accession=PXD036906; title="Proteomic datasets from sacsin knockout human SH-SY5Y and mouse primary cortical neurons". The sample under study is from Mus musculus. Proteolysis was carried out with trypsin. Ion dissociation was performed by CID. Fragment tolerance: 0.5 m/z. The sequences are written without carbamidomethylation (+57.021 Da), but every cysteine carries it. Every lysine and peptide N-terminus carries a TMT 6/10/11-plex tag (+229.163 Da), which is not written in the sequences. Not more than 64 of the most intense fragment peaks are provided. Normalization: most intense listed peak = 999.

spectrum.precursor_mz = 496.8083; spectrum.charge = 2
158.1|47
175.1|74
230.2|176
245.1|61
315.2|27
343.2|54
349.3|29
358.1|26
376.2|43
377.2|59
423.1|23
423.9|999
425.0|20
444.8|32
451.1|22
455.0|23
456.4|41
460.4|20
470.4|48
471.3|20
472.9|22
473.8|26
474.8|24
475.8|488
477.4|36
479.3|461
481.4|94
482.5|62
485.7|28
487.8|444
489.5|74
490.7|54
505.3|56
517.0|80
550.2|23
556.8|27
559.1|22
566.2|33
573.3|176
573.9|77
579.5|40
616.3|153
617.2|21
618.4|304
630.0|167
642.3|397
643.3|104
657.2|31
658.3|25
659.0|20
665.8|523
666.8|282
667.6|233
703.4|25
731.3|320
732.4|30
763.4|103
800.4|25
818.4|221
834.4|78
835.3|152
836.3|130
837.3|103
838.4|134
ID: FGALISR, probability 0.99
Precursor error: +0.3 ppm; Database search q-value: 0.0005; Protein: Proline-, glutamic acid- and leucine-rich protein 1 (Pelp1, Q9DBD5); Location: 395-401; Organism: Mus musculus; Observed mass: 991.602 Da; Residues the ladder does not order: G2-A3
Peak labels: y1-17 = 158.1, y1 = 175.1, y3-17 = 358.1, b1 = 377.2, precursor-18(2+) = 487.8, b3 = 505.3, y6 = 616.3, y6 13C = 617.2, b4 = 618.4, a5 = 703.4, b5 = 731.3, b5 13C = 732.4, b6-18 = 800.4, b6 = 818.4